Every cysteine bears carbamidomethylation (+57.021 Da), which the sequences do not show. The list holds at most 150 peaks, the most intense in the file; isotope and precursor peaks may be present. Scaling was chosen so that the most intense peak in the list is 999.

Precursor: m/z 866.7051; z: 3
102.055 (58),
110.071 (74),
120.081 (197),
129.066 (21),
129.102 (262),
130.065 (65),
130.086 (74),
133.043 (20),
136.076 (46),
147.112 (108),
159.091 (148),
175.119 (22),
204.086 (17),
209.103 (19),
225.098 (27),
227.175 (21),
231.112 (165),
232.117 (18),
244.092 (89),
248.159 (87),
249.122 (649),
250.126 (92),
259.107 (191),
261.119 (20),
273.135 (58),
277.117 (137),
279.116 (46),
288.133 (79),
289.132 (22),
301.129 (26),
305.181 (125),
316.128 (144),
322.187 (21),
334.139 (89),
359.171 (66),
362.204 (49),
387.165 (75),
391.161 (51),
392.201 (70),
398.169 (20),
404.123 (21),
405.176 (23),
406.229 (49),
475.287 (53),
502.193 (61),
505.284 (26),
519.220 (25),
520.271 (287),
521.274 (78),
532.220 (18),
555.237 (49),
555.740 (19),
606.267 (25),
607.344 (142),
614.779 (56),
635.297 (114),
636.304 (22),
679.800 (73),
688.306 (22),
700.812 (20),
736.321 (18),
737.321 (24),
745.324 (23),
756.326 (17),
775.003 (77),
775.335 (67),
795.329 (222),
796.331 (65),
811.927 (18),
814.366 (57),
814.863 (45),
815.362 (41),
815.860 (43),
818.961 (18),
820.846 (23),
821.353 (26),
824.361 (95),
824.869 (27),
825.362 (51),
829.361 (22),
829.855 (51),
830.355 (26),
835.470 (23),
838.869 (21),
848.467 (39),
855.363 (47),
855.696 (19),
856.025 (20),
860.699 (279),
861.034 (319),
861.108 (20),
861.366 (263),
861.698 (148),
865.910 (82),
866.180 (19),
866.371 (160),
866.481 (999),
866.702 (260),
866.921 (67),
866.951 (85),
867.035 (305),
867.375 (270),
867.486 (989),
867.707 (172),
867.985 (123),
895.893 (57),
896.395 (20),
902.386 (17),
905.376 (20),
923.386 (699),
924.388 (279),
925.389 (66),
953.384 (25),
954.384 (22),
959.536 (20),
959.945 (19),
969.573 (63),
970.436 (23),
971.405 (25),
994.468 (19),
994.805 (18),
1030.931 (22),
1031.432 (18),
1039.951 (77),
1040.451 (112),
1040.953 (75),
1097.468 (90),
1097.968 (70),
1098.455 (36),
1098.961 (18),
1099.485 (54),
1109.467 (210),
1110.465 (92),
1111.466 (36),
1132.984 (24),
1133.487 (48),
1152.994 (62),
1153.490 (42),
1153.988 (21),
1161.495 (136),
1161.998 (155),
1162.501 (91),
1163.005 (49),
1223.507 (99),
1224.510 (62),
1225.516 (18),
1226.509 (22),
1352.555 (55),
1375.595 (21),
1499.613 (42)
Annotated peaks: 923.386 y10, 249.122 a2, 861.034 precursor-H2O 3+ isotope, 867.035 precursor 3+ isotope, 520.271 y6, 924.388 y10 isotope, 860.699 precursor-H2O 3+, 867.375 precursor 3+ 2nd isotope, 861.366 precursor-H2O 3+ 2nd isotope, 129.102 y1-H2O, 866.702 precursor 3+, 795.329 y8, 1109.467 y11, 120.081 imm F, 259.107 b2-H2O, 867.707 precursor 3+ 3rd isotope, 1161.998 y21 2+ isotope, 861.698 precursor-H2O 3+ 3rd isotope, 159.091 imm W, 316.128 b3-H2O, 277.117 b2, 1161.495 y21 2+, 305.181 y3, 635.297 y7, 1040.451 y18 2+ isotope, 147.112 y1, 1223.507 y12, 250.126 a2 isotope, 1110.465 y11 isotope, 1162.501 y21 2+ 2nd isotope, 1097.468 y19 2+, 334.139 b3, 244.092 internal EN, 248.159 y2, 521.274 y6 isotope, 1039.951 y18 2+, 1040.953 y18 2+ 2nd isotope, 387.165 b4-H2O, 130.086 y1-NH3, 1097.968 y19 2+ isotope, 925.389 y10 2nd isotope, 796.331 y8 isotope, 1152.994 y21-NH3 2+, 1224.510 y12 isotope, 502.193 b5-H2O, 273.135 internal NW-CO, 102.055 a1, 895.893 y16 2+, 814.366 y15 2+, 614.779 b10-H2O 2+, 1352.555 y13, 1099.485 b9, 829.855 b13-NH3 2+, 391.161 internal FEN, 1163.005 y21 2+ 3rd isotope, 406.229 y4, 555.237 y11 2+, 1133.487 y20 2+ isotope, 136.076 imm Y, 814.863 y15 2+ isotope, 815.860 y15 2+ 3rd isotope, 1499.613 y14, 1153.490 y21-NH3 2+ isotope, 815.362 y15 2+ 2nd isotope, 1111.466 y11 2nd isotope, 830.355 b13-NH3 2+ isotope, 301.129 internal NW, 953.384 b8-H2O, 1132.984 y20 2+, 405.176 b4, 745.324 b12 2+, 954.384 b8-H2O isotope, 289.132 internal CK, 1226.509 b22 2+, 829.361 b13-H2O 2+, 688.306 b11 2+, 636.304 y7 isotope, 1153.988 y21-NH3 2+ 2nd isotope, 129.066 internal GA, 404.123 internal GADC, 1375.595 b11, 133.043 imm C(cam), 905.376 y10-H2O, 896.395 y16 2+ isotope, 398.169 y8 2+, 959.945 y17 2+, 555.740 y11 2+ isotope, 736.321 b12-H2O 2+, 1225.516 y12 2nd isotope, 902.386 b15 2+
Proposed sequence: EFGADCKYKFENWGACDGGTGTK
Assignment confidence: very strong
Elemental formula: C112H160N30O38S2
Bonds covered: 19 of 22
From protein: Midkine (MDK, P21741)
Position in protein: 79-101
Taxon: Homo sapiens
Order taken from the database: E1-F2, G14-A15

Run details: Organism: Homo sapiens. Sample details: method: strong cation exchange fractionation; extract: strong cation exchange peptide fraction; fraction: SCX fraction X. The enzyme used for digestion was trypsin. Fragmentation method: HCD.